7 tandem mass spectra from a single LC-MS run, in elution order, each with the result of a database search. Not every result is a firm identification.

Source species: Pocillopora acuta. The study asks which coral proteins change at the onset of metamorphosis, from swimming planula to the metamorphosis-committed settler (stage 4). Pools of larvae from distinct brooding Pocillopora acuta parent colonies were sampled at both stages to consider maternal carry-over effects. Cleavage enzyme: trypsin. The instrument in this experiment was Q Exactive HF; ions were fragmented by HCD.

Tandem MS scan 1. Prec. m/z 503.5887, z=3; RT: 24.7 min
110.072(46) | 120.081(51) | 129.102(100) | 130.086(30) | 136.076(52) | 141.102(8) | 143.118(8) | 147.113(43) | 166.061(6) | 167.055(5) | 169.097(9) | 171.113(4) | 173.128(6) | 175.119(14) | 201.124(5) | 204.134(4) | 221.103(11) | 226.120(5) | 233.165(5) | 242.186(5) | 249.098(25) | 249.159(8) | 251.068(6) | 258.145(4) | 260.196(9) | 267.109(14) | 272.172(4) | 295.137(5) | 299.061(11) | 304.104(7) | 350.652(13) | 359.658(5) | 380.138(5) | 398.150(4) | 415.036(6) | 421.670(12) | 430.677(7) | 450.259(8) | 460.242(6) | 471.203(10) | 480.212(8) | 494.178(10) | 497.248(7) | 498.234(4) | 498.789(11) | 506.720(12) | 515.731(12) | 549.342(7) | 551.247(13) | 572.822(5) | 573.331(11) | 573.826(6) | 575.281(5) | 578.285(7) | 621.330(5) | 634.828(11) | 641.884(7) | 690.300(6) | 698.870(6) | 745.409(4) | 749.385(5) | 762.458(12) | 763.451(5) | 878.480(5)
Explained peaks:
147.113 y1 +K
260.196 y2 +I
204.134 y3++ +F
549.342 y5 +AA
762.458 y7 +NV
450.259 y8++ +H
498.789 y9++ +P
621.330 y11++ +MN
460.242 y12+++ +H
267.109 b2 +EH
398.150 b3 +M
430.677 b7++
480.212 b8++ +V
515.731 b9++ +A
551.247 b10++ +A
129.102 y1-H2O
130.086 y1-NH3
242.186 y2-H2O
249.098 b2-H2O
380.138 b3-H2O
494.178 b4-H2O
421.670 b7-H2O++
471.203 b8-H2O++
506.720 b9-H2O++
497.248 parent-H2O+++
143.118 int. VA-CO
171.113 int. VA
110.072 imm(H)
120.081 imm(F)
Possible identities: {"EHMNPHNVAAFIK as its M+1 isotope": "99%"}
Mods: none | Cleavages seen: 12 of 12

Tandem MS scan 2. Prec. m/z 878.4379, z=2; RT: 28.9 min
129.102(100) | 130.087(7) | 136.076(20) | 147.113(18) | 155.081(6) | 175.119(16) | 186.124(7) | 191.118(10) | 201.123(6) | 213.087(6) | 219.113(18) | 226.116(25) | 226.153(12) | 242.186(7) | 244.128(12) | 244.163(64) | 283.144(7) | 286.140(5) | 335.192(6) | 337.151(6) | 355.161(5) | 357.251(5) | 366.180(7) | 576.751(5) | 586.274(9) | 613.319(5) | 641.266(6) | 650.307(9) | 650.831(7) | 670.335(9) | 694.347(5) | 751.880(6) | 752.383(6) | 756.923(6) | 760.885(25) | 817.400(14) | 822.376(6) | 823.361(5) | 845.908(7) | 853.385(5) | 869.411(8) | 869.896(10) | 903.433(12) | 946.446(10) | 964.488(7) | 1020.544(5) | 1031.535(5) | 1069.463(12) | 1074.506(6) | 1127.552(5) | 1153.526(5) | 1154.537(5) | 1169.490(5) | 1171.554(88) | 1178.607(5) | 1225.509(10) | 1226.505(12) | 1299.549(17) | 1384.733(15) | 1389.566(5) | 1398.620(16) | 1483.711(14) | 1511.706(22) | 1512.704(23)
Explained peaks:
147.113 y1 +K
244.163 y2 +P
357.251 y3 +I
1031.535 y9
853.385 b7
1069.463 b9 +TD
1299.549 b11 +TE
1398.620 b12 +V
1511.706 b13 +I
129.102 y1-H2O
130.087 y1-NH3
576.751 b10-H2O++
641.266 b11-H2O++
1483.711 a13
869.411 parent-NH3++
1512.704 b13 iso1
Possible identities: {"GFRFESETDTEVIPK as its M+1 isotope": "99%"}
Mods: none | Cleavages seen: 7 of 14

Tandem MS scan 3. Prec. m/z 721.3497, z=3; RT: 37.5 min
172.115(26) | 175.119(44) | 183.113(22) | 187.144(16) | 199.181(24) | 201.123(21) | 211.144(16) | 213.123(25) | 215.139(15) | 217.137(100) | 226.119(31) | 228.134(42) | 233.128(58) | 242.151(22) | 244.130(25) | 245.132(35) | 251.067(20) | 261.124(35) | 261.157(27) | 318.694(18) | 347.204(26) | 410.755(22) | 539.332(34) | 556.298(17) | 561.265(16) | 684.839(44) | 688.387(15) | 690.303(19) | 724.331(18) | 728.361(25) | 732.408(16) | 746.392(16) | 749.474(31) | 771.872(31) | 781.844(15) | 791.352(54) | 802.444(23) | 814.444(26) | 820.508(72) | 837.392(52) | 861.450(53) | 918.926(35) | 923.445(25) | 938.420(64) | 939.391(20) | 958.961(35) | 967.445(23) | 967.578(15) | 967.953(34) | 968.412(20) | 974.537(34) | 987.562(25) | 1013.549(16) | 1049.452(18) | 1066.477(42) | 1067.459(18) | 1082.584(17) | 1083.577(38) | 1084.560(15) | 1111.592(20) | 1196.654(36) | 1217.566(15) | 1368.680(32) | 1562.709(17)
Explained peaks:
175.119 y1 +R
732.408 y6
861.450 y7 +E
974.537 y8 +I
1111.592 y9 +H
556.298 y9++
1368.680 y11 +PC(+57.02)
684.839 y11++
728.361 y12++ +S
771.872 y13++ +S
918.926 y15++ +YM
967.445 y16++ +P
228.134 b2 +IN
967.953 y16++ iso1
Possible identities: {"INPYMSSPC(+57.02)HIEMILAER as its M+1 isotope": "90%"}
Mods: carbamidomethylation on C9 | Cleavages seen: 10 of 17

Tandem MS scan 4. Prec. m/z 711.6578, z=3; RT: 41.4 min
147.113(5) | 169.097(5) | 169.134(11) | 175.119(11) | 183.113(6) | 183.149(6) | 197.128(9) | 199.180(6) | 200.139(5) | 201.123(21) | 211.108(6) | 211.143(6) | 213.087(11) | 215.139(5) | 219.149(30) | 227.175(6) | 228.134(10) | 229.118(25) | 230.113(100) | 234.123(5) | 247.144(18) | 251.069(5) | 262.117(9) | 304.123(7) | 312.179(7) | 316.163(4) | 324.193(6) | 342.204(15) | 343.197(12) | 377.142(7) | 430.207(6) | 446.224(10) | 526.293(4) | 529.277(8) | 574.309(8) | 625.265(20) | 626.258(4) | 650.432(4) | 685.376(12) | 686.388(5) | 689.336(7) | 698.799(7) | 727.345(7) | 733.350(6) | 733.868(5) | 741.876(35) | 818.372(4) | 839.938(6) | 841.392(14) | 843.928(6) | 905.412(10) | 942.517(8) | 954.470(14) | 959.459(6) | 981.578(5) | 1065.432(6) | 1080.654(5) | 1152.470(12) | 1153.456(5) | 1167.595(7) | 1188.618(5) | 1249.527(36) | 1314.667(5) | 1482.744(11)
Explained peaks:
175.119 y1 +R
312.179 y2 +H
574.309 y4 +YV
689.336 y5 +D
818.372 y6 +E
905.412 y7 +S
1065.432 y8 +C(+57.02)
1152.470 y9 +S
1249.527 y10 +P
625.265 y10++
698.799 y11++ +F
247.144 b2 +FV
219.149 a2
Possible identities: {"FVINFDFPSC(+57.02)SEDYVHR as its M+1 isotope": "98%"}
Mods: carbamidomethylation on C10 | Cleavages seen: 11 of 16

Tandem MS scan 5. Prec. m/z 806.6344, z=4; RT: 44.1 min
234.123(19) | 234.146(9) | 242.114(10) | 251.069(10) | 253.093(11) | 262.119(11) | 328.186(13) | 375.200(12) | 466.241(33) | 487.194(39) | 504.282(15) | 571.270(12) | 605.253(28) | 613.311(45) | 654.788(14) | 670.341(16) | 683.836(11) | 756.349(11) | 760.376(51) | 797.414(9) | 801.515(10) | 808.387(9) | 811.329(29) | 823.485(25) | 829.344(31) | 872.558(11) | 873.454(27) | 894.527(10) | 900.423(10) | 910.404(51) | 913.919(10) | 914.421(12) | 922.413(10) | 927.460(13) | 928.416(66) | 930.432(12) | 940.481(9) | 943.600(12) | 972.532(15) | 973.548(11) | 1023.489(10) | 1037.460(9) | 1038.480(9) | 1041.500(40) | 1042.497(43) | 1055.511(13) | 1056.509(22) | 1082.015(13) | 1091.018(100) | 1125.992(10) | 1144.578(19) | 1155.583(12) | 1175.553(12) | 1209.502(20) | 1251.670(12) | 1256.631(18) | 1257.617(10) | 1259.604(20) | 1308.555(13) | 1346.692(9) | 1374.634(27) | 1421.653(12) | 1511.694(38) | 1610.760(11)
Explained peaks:
466.241 y4
613.311 y5 +F
760.376 y6 +F
873.454 y7 +L
972.532 y8 +V
1144.578 y10 +GD
1259.604 y11 +D
1374.634 y12 +D
1511.694 y13 +H
756.349 y13++
1610.760 y14 +V
913.919 y16++ +SE
1042.497 y19++ +GSL
1091.018 y20++ +P
487.194 b4
829.344 b8
928.416 b9 +V
1041.500 b10 +I
1082.015 y20-H2O++
811.329 b8-H2O
910.404 b9-H2O
1023.489 b10-H2O
900.423 a9
242.114 int. PGS
253.093 int. HD
328.186 int. DVL
571.270 int. PGSLSE
914.421 y16++ iso1
Possible identities: {"SFHDPTGSVIPGSLSEVHDDGDVLFFGSFR as its M+2 isotope": "99%"}
Mods: none | Cleavages seen: 16 of 29

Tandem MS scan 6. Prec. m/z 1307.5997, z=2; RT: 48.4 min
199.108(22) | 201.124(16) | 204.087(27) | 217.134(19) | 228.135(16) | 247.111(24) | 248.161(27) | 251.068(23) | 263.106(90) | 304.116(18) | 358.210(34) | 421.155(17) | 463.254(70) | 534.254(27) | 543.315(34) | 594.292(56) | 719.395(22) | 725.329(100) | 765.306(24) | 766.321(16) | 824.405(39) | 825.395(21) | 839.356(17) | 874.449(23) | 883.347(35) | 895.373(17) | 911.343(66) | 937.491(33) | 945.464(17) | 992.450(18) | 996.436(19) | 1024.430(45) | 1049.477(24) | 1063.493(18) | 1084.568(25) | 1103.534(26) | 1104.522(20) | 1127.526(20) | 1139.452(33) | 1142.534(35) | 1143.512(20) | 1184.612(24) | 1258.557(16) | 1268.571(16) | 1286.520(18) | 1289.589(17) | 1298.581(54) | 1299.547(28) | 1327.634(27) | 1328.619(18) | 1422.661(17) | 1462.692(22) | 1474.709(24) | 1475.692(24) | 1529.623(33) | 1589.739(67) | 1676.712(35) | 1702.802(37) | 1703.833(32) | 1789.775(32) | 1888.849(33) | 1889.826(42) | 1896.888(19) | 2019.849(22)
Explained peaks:
248.161 y2 +TK
463.254 y4 +SQ
594.292 y5 +M
725.329 y6 +M
824.405 y7 +V
937.491 y8 +L
1084.568 y9 +F
1327.634 y11 +NE
1474.709 y12 +F
1589.739 y13 +D
1702.802 y14 +I
1896.888 y16 +GH
992.450 y17++ +S
1049.477 y18++ +N
1142.534 y20++ +AD
911.343 b9
1024.430 b10 +I
1139.452 b11 +D
1286.520 b12 +F
1529.623 b14 +NE
765.306 b14++
1676.712 b15 +F
1789.775 b16 +L
895.373 b16++
1888.849 b17 +V
2019.849 b18 +M
358.210 y3-H2O
883.347 a9
996.436 a10
1298.581 parent-NH3++
Possible identities: {"DVDADNSGHIDFNEFLVMMSQTK as its M+1 isotope": "90%"}
Mods: none | Cleavages seen: 15 of 22

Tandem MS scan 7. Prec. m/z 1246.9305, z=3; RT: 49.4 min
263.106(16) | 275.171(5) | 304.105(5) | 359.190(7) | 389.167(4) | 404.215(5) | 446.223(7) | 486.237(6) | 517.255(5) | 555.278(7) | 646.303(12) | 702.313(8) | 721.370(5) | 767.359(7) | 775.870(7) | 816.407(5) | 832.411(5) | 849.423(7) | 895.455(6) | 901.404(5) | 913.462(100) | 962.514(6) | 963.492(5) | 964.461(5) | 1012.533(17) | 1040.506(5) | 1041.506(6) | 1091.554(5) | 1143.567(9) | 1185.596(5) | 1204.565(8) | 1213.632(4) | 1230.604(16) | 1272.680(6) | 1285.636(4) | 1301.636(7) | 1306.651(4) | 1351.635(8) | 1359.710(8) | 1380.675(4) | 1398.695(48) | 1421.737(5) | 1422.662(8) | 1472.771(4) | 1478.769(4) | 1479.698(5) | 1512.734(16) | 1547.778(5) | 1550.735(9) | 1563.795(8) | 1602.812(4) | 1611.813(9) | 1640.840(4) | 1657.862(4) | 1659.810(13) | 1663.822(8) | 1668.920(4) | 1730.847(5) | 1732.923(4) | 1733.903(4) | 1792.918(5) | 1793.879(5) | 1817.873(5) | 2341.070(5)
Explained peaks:
359.190 y3 +PDK
446.223 y4 +S
517.255 y5 +A
646.303 y6 +E
816.407 y8 +GI
913.462 y9 +P
1012.533 y10 +V
1143.567 y11 +M
1230.604 y12 +S
1301.636 y13 +A
1398.695 y14 +P
1512.734 y15 +N
1659.810 y16 +F
1730.847 y17 +A
1817.873 y18 +S
702.313 b6
1041.506 b9 +PKN
1204.565 b10 +Y
1351.635 b11 +F
1422.662 b12 +A
1550.735 b13 +Q
775.870 b13++
1663.822 b14 +I
832.411 b14++
895.455 y9-H2O
1380.675 y14-H2O
964.461 y19-H2O++
767.359 b13-NH3++
486.237 int. PASMV
555.278 int. PGIEAS
721.370 int. PKNYFA
Possible identities: {"MVLDENPKNYFAQIEQSAFNPASMVPGIEASPDK as its M+1 isotope": "80%", "MVLDENPKNYFAQIEQ(+0.98)SAFNPASMVPGIEASPDK": "5%"}
Either deamidation, or the instrument picked a heavier isotope.